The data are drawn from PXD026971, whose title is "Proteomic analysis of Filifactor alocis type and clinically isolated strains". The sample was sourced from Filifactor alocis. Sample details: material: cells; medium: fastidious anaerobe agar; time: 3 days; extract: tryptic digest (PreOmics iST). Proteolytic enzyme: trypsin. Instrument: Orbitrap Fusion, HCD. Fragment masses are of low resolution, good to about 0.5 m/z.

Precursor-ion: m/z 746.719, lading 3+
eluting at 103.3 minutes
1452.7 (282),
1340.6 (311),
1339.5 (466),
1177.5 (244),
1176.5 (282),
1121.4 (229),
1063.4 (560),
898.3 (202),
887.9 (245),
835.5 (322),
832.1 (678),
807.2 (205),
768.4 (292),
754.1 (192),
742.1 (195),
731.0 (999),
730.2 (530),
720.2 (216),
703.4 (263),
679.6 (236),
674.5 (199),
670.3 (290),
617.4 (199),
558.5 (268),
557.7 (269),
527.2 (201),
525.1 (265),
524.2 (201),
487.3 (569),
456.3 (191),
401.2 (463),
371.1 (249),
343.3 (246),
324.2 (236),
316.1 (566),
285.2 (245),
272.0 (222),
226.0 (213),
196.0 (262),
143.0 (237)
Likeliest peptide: EM(+15.99)GLEPIIYLDNMISDIKK
Est. probability: 90%
Modified residues: oxidation on M2; Formula: C99H164N22O32S2; Calculated mass: 2237.1323 Da; Cleavages seen: 6 of 18; From protein: Methionine--tRNA ligase (metG, D6GRZ5); Location: 63-81; Observed mass: 2237.135 Da
Peak annotations:
316.1: b3-H2O
371.1: y3-NH3
670.3: y11++
703.4: y6
768.4: b13++
832.1: y14++
887.9: y15-NH3++ or y15-H2O++
1063.4: y9
1176.5: y10
1177.5: y10 M+1
1339.5: y11
1340.6: y11 M+1
1452.7: y12